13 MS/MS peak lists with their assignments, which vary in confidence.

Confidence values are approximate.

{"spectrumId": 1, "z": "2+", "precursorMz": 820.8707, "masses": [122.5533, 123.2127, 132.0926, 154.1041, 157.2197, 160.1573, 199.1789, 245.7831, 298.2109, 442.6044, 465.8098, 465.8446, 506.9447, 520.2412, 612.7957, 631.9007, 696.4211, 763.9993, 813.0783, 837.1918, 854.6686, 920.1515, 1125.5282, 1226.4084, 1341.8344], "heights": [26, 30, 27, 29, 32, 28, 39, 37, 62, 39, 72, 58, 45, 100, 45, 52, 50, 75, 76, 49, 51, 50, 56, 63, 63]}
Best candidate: LIAADEDTYEPM(+15.99)EK (low)
Labelled peaks:
199.1789  a2
298.2109  b3
520.2412  y4

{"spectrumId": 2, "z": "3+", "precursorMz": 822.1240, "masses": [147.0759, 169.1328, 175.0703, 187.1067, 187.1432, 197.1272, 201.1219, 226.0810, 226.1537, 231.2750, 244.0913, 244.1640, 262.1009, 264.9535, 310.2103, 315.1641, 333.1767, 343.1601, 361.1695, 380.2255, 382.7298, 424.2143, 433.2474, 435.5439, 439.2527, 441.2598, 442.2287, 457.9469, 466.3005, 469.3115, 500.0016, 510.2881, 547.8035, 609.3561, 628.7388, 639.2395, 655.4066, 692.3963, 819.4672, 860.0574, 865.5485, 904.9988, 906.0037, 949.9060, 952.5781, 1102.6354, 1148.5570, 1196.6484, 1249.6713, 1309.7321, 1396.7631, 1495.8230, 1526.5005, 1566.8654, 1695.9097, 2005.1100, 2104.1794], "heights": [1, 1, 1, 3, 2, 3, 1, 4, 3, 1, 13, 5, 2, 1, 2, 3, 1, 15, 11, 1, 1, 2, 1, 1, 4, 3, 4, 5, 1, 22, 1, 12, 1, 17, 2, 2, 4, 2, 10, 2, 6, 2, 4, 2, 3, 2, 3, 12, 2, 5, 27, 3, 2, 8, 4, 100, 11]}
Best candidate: SSSVVPVLEAVSLDESPISVPKPK (very high)
Elemental formula: C110H186N26O37
Residues the ladder does not order: P6-V7, D14-E15, P17-I18, S19-V20, P21-K22, P23-K24
Labelled peaks:
147.0759  a2
169.1328  internal VP-CO
175.0703  b2
187.1067  internal SV
197.1272  internal VP
201.1219  internal SL
226.1537  y2-H2O
244.0913  b3-H2O
244.1640  y2
262.1009  b3
310.2103  internal PVL
333.1767  a4
343.1601  b4-H2O
361.1695  b4
439.2527  internal PVLE
442.2287  b5-H2O
469.3115  y4
510.2881  internal PVLEA
609.3561  internal PVLEAV
655.4066  y6
865.5485  y8
904.9988  y17++
952.5781  y9
1196.6484  y11
1309.7321  y12
1396.7631  y13
1495.8230  y14
1566.8654  y15
1695.9097  y16
2005.1100  y19
2104.1794  y20

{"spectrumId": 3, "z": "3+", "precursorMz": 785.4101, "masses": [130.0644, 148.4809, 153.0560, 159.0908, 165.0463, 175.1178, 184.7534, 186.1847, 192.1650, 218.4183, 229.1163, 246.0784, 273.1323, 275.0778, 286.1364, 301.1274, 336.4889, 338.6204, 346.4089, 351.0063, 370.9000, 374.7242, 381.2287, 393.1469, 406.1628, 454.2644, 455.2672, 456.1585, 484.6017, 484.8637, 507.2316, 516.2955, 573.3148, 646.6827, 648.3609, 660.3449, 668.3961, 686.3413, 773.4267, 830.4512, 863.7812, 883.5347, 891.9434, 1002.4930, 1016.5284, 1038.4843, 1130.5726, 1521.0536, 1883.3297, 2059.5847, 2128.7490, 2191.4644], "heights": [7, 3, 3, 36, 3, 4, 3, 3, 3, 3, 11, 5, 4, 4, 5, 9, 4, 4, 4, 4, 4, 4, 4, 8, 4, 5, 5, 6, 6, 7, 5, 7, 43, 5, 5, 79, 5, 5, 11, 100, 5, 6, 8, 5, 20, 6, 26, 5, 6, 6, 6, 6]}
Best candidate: VEGVGIIGGEEAINWGLSGPMLR (very high)
Elemental formula: C104H168N28O32S
Residues the ladder does not order: V1-E2, V4-I7, G8-I13, P20-L22
Labelled peaks:
159.0908  imm W
175.1178  y1
229.1163  b2
273.1323  internal NW-CO
286.1364  b3
301.1274  internal NW
516.2955  y4
573.3148  y5
660.3449  y6
668.3961  b7
773.4267  y7
830.4512  y8
891.9434  y17-NH3++
1016.5284  y9
1130.5726  y10

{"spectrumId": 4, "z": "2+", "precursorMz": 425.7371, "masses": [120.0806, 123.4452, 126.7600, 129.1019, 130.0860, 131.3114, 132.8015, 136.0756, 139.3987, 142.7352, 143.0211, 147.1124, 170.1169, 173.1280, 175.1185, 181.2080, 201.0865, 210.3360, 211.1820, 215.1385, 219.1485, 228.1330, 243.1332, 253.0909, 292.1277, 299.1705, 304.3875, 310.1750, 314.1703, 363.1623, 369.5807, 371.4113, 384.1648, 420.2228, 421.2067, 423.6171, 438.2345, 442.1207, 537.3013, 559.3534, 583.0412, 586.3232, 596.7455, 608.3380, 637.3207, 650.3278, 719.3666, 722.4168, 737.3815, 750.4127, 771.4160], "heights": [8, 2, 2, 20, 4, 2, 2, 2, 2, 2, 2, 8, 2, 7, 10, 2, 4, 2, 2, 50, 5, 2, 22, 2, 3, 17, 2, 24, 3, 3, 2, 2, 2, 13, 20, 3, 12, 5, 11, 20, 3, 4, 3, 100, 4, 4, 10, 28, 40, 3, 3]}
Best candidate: IEALNYK (high)
Elemental formula: C39H63N9O12
Residues the ladder does not order: L4-N5
Labelled peaks:
129.1019  y1-H2O
130.0860  y1-NH3
136.0756  imm Y
147.1124  y1
201.0865  internal EA
215.1385  a2
228.1330  internal LN
243.1332  b2
299.1705  internal ALN
310.1750  y2
314.1703  b3
537.3013  y4
608.3380  y5
719.3666  y6-H2O
737.3815  y6

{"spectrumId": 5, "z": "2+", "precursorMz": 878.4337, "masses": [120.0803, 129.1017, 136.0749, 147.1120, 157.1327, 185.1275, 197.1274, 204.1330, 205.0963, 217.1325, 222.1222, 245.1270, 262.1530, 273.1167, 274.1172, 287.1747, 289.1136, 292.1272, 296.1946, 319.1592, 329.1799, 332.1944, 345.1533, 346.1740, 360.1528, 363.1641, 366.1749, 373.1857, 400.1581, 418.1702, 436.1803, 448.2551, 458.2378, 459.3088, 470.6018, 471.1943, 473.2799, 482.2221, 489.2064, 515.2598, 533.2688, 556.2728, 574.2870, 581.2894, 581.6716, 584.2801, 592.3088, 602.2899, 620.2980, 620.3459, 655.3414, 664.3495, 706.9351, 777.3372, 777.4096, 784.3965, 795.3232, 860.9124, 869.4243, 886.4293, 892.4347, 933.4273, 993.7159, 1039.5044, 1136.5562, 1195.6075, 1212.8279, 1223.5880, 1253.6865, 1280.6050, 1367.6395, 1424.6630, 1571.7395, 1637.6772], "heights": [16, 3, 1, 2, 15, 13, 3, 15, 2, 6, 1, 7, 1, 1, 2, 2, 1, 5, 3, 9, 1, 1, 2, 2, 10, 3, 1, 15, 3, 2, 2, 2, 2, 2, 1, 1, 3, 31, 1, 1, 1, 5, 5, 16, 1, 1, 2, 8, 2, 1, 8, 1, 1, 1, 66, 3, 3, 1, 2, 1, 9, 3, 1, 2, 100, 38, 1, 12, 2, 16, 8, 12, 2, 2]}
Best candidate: AIFGSGSPFDPVVYDGK (very high)
Elemental formula: C82H118N18O25
Residues the ladder does not order: A1-I2, P11-V12
Labelled peaks:
120.0803  imm F
129.1017  y1-H2O
136.0749  imm Y
147.1120  y1
157.1327  a2
185.1275  b2
197.1274  internal PV
204.1330  y2
205.0963  internal FG
217.1325  internal PF-CO
245.1270  internal PF
274.1172  internal FGS-H2O
289.1136  internal GSGS
292.1272  internal FGS
296.1946  internal PVV
319.1592  y3
332.1944  b3
360.1528  internal PFD
458.2378  b5-H2O
482.2221  y4
515.2598  b6-H2O
533.2688  b6
556.2728  internal PFDPV
574.2870  internal PVVYD
581.2894  y5
592.3088  a7
602.2899  b7-H2O
620.2980  b7
655.3414  internal PFDPVV
777.4096  y7
869.4243  parent-H2O++
892.4347  y8
1039.5044  y9
1136.5562  y10
1223.5880  y11
1280.6050  y12
1367.6395  y13
1424.6630  y14
1571.7395  y15

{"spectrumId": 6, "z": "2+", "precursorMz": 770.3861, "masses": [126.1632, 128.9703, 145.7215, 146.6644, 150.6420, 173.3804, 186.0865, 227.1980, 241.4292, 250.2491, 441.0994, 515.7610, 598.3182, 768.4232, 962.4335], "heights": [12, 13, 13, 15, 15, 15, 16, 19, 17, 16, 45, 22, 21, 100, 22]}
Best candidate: ANLQTEDPGSPVSPK (low)
Labelled peaks:
186.0865  b2
768.4232  y8

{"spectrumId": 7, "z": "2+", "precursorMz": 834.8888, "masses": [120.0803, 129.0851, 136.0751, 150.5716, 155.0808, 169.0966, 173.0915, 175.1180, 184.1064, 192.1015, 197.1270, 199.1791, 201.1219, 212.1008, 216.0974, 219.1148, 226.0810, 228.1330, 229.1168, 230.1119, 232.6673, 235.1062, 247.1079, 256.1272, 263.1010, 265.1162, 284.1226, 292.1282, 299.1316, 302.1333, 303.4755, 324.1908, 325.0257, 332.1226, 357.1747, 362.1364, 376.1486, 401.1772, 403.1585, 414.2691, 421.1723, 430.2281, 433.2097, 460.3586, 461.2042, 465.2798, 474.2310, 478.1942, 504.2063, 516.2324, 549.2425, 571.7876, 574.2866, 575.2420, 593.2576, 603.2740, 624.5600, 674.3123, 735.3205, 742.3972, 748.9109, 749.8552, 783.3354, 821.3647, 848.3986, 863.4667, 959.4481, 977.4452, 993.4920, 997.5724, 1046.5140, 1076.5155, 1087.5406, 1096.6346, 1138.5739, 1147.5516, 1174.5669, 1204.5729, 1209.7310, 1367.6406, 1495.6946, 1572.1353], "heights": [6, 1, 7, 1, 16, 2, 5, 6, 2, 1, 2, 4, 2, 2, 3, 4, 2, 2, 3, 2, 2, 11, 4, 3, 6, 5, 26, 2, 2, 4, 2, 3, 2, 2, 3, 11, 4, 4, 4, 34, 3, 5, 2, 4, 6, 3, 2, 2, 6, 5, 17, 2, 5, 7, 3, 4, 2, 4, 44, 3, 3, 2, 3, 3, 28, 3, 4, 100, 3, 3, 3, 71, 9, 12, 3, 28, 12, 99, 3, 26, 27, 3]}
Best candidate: ATEYGAVEIWMNER (very high)
Elemental formula: C73H109N19O24S
Residues the ladder does not order: A1-T2, M11-E13
Labelled peaks:
136.0751  imm Y
155.0808  b2-H2O
173.0915  b2
175.1180  y1
201.1219  internal VE-CO
228.1330  internal GAV
229.1168  internal VE
284.1226  b3-H2O
292.1282  internal YGA
302.1333  b3
357.1747  internal GAVE
401.1772  y3-NH3
421.1723  internal EYGA
504.2063  b5-H2O
549.2425  y4
575.2420  b6-H2O
593.2576  b6
674.3123  b7-H2O
735.3205  y5
821.3647  b8
848.3986  y6
977.4452  y7
1076.5155  y8
1147.5516  y9
1204.5729  y10
1367.6406  y11

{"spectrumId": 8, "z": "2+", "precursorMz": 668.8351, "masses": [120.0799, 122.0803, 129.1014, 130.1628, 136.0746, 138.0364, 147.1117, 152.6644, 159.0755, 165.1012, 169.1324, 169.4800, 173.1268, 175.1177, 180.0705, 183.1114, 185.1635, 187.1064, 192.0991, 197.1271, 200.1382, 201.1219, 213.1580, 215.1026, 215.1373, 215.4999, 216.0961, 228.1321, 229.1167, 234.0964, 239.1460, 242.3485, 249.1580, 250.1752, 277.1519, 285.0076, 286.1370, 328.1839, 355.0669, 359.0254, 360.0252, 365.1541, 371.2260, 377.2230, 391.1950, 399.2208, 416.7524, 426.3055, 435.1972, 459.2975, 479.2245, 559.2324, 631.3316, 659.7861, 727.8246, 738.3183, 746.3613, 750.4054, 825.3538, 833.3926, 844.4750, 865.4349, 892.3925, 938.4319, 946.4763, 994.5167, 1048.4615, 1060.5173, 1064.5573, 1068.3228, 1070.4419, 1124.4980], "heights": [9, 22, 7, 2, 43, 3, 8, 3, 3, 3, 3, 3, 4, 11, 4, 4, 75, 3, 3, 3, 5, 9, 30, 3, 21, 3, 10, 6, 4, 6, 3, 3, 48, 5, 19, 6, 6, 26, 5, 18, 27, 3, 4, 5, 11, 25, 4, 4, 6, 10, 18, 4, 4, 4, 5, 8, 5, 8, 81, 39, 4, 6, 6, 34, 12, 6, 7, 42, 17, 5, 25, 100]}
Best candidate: LVDAISQMNSMK (very high)
Elemental formula: C55H97N15O19S2
Residues the ladder does not order: L1-V2, Q7-M8, N9-M11
Labelled peaks:
129.1014  y1-H2O
147.1117  y1
173.1268  internal IS-CO
183.1114  internal IS-H2O
185.1635  a2
187.1064  internal VD-CO
201.1219  internal IS
213.1580  b2
215.1026  internal VD
216.0961  internal SQ
286.1370  internal VDA
328.1839  b3
371.2260  a4
399.2208  b4
479.2245  y4
738.3183  y6
825.3538  y7
938.4319  y8
1124.4980  y10

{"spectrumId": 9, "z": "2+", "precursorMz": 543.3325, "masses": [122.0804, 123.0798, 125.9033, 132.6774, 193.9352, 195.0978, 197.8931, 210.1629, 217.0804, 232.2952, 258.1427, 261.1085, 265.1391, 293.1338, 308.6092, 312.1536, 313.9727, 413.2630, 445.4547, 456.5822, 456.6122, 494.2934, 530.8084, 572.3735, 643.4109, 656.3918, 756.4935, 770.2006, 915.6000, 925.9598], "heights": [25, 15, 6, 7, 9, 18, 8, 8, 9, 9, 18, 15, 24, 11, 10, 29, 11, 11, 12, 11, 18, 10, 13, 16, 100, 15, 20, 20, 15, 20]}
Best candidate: ESLLAALLQK (high)
Elemental formula: C49H88N12O15
Residues the ladder does not order: E1-S2, A6-K10
Labelled peaks:
217.0804  b2
258.1427  y2-NH3
312.1536  b3-H2O
572.3735  y5
643.4109  y6
756.4935  y7

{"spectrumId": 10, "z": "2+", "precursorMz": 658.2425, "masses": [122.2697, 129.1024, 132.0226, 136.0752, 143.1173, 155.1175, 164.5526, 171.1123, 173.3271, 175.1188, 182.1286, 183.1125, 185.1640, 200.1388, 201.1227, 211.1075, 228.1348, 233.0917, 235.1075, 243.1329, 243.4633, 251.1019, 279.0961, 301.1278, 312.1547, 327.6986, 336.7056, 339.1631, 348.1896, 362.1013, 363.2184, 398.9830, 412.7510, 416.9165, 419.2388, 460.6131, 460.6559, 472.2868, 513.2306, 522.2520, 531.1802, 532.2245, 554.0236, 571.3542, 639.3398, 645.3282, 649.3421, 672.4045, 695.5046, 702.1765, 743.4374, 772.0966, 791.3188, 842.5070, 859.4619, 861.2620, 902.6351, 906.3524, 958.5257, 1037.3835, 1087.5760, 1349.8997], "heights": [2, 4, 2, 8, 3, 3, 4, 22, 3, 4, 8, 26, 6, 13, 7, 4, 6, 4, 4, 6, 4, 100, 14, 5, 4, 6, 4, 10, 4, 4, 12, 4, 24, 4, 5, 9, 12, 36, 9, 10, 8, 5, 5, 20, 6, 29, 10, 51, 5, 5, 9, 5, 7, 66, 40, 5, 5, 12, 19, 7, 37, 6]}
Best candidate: DYMDDYHDEL (high)
Elemental formula: C56H74N12O23S
Residues the ladder does not order: D1-Y2, D5-Y6, H7-L10
Labelled peaks:
136.0752  imm Y
243.1329  y2-H2O
251.1019  a2
279.0961  b2
362.1013  internal MDD
513.2306  y4
531.1802  internal DDYH
791.3188  y6
906.3524  y7
1037.3835  y8

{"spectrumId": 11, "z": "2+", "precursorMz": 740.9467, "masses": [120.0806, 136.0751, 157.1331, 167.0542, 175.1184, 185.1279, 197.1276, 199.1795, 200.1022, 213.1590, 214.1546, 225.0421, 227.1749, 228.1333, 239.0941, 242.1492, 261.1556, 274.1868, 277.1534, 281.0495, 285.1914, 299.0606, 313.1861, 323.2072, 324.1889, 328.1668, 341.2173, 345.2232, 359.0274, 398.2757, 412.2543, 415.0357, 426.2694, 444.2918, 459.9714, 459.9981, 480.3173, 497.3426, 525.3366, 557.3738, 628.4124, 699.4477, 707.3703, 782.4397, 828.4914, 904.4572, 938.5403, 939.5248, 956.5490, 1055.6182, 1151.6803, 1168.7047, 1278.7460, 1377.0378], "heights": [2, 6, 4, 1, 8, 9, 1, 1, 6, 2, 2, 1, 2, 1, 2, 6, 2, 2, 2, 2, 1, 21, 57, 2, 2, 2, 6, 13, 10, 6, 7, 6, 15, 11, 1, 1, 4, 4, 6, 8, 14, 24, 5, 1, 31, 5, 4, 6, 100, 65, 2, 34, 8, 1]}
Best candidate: LAQLVQEAALVAVR (very high)
Elemental formula: C66H117N19O19
Residues the ladder does not order: L1-A2
Labelled peaks:
157.1331  a2
175.1184  y1
185.1279  b2
200.1022  internal AQ
213.1590  internal LV
214.1546  internal QL-CO
228.1333  internal VQ
242.1492  internal QL
274.1868  y2
285.1914  a3
313.1861  b3
341.2173  internal QLV
345.2232  y3
398.2757  a4
412.2543  internal AQLV
426.2694  b4
444.2918  y4
497.3426  a5
525.3366  b5
557.3738  y5
628.4124  y6
699.4477  y7
782.4397  b7
828.4914  y8
938.5403  y9-H2O
939.5248  y9-NH3
956.5490  y9
1055.6182  y10
1151.6803  y11-NH3
1168.7047  y11
1278.7460  y12-H2O

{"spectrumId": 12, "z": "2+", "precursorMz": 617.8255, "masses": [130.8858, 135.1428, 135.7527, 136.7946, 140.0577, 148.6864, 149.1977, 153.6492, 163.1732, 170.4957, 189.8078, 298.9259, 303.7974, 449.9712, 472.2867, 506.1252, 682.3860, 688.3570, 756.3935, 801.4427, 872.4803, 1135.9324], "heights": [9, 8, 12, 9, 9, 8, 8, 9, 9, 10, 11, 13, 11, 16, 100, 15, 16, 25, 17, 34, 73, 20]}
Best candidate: AYQALTDPLSR (high)
Elemental formula: C54H87N15O18
Residues the ladder does not order: A1-Q3, T6-D7, P8-R11
Labelled peaks:
472.2867  y4
688.3570  y6
801.4427  y7
872.4803  y8

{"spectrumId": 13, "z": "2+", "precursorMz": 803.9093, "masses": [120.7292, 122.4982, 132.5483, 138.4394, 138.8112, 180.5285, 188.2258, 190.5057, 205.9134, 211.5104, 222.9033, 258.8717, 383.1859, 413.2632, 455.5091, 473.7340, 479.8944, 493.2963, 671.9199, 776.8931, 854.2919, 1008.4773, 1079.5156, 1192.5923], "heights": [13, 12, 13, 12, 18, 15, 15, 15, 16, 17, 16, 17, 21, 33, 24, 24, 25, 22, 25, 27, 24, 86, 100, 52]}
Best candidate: ATLELAEWVDNAFK (low)
Labelled peaks:
1008.4773  y8
1079.5156  y9
1192.5923  y10

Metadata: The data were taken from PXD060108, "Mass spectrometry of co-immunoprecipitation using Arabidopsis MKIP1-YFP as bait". Sample origin: Arabidopsis thaliana. Co-immunoprecipitation with anti-YFP beads coupled to shotgun proteomics was used to identify proteins bound to the plastid protein MKIP1 in Arabidopsis lines expressing MKIP1-YFP, with untransformed wild-type (Col-0) plants as controls. Three independent experiments with multiple replicate plants were analysed separately. Proteolysis was carried out with trypsin. Spectra were acquired on Q Exactive. Charge deconvolution was applied to those fragments whose charge was readable.